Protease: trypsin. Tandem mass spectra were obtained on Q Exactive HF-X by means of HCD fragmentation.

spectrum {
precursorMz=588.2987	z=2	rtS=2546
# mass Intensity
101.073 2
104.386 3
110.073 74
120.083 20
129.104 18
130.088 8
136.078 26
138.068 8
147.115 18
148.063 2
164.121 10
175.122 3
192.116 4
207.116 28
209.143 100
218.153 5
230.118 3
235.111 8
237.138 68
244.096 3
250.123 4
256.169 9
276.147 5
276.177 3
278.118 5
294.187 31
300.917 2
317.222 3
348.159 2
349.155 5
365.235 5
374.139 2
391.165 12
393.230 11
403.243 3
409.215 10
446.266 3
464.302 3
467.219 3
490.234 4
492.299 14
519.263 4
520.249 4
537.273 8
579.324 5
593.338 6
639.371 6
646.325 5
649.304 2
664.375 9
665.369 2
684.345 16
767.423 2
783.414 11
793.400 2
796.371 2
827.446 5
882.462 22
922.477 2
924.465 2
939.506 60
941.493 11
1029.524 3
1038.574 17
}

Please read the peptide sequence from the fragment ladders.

Charge 2+ and m/z 588.2987 put the neutral mass of the precursor at 1174.583 Da.

From the C-terminus, the y series, with water plus one proton (19.018) as its origin:
y1 147.115: +128.097 = K
y2 218.153: +71.038 = A
y3 317.222: +99.069 = V
y4 446.266: +129.044 = E
y5 593.338: +147.072 = F
y6 664.375: +71.037 = A
y7 827.446: +163.071 = Y
y8 941.493: +114.047 = N
Gap between the last y ion and the whole peptide (MH+): 234.10 = possibly A + Y, or F + S, or H + P

The b series is read from the N-terminus and starts from a proton (1.007):
b2 235.111: +234.104 = possibly A + Y, or F + S, or H + P
b3 349.155: +114.044 = N

Together the steps give (234.104 Da)NYAFEVAK, with each open stretch written as its mass.

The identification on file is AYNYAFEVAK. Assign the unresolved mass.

234.104 = AY (calculated 234.100)
Peptide mass: 1174.566 Da (calculated).

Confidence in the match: 99%
Labelled peaks: 147.115 = y1 +K, 218.153 = y2 +A, 317.222 = y3 +V, 446.266 = y4 +E, 593.338 = y5 +F, 664.375 = y6 +A, 827.446 = y7 +Y, 941.493 = y8 +N, 235.111 = b2 +AY, 349.155 = b3 +N, 129.104 = y1-H2O, 130.088 = y1-NH3, 924.465 = y8-NH3, 207.116 = a2, 120.083 = immonium F, 136.078 = immonium Y
Likely co-fragmented peptide: HVGVVFQDFK, charge 2, m/z 588.32; its peaks: 237.138 = b2, 294.187 = y2, 393.230 = b4, 409.215 = y3, 492.299 = b5, 537.273 = y4, 639.371 = b6, 684.345 = y5, 783.414 = y6, 882.462 = b8, 939.506 = y8, 1029.524 = b9, 1038.574 = y9